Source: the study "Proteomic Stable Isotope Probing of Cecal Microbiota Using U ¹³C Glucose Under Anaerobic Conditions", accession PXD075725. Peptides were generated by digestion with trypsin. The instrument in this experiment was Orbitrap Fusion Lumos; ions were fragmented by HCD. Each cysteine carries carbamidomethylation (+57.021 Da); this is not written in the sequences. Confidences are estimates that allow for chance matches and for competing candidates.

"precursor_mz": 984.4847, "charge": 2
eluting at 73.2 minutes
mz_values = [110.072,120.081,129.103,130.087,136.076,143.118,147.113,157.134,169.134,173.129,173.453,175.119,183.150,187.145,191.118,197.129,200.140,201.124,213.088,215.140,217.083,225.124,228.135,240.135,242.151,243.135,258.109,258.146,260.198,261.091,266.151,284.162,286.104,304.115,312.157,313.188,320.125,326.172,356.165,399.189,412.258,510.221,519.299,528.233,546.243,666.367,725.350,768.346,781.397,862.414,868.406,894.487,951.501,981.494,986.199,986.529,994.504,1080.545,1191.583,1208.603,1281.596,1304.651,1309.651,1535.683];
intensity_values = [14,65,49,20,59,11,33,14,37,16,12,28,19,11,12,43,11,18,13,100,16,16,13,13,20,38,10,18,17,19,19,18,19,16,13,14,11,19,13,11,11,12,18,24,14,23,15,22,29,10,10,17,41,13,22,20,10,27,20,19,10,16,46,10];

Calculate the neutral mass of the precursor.
1966.955 Da, obtained as 2 × (m/z − 1.00728).

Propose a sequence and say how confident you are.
{"EITDSLTQEGIDFCVLK": 0.99}

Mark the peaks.
215.140 is a(2), 120.081 is imm F, 129.103 is y(1)-18, 1309.651 is y(11), 951.501 is y(8), 243.135 is b(2), 147.113 is y(1), 781.397 is y(6), 1080.545 is y(9), 528.233 is b(5)-18, 666.367 is y(5), 1191.583 is y(10)-17, 130.087 is y(1)-17, 326.172 is b(3)-18, 1208.603 is y(10), 286.104 is int(TDS-18), 201.124 is int(SL), 519.299 is y(4), 894.487 is y(7), 260.198 is y(2), 173.129 is int(SL-28), 225.124 is b(2)-18, 304.115 is int(TDS), 217.083 is int(TD), 546.243 is b(5), 258.109 is int(QE)

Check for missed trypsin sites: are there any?
It has none.